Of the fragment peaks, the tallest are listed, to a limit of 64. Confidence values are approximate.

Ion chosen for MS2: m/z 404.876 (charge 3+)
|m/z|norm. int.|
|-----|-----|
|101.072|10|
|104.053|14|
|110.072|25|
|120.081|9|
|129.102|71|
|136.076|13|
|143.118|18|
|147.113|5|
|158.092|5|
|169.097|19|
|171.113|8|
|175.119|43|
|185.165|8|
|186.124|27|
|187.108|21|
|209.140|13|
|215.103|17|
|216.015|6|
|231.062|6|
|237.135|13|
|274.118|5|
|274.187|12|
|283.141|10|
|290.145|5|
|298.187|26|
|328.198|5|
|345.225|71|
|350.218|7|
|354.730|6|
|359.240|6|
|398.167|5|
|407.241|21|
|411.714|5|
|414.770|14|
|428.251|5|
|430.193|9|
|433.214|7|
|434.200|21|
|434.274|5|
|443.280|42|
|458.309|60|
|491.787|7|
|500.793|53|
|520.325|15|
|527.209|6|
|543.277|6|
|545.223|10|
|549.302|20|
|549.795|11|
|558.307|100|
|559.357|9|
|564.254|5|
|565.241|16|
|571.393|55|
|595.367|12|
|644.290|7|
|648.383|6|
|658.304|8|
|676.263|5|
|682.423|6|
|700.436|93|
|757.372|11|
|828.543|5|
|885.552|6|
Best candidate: HVIGLQMGSN(+0.98)R
Posterior probability: 99%
Calculated mass: 1211.6081 Da
Explained intensity: 19%
Bonds covered: 8 of 10
Observed mass: 1211.606 Da
Order taken from the database: H1-V2, G8-S9
Peak labels: 175.119 y1; 110.072 imm(H); 407.241 b4; 434.200 y4; 565.241 y5; 520.325 b5; 104.053 imm(M); 237.135 b2; 209.140 a2; 101.072 imm(Q); 350.218 b3; 648.383 b6; 158.092 y1-NH3; 290.145 y2; 274.118 y5-H2O^2

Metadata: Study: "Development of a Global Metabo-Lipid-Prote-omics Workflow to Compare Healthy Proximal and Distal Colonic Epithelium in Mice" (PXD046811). The sample derives from Mus musculus. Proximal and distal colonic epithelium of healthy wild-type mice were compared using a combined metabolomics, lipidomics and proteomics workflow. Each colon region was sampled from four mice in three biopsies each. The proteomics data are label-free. Sample details: genotype: wild type; health: healthy. The protein sample was treated with trypsin for digestion. Tandem mass spectra were obtained on Q Exactive HF-X by means of HCD fragmentation.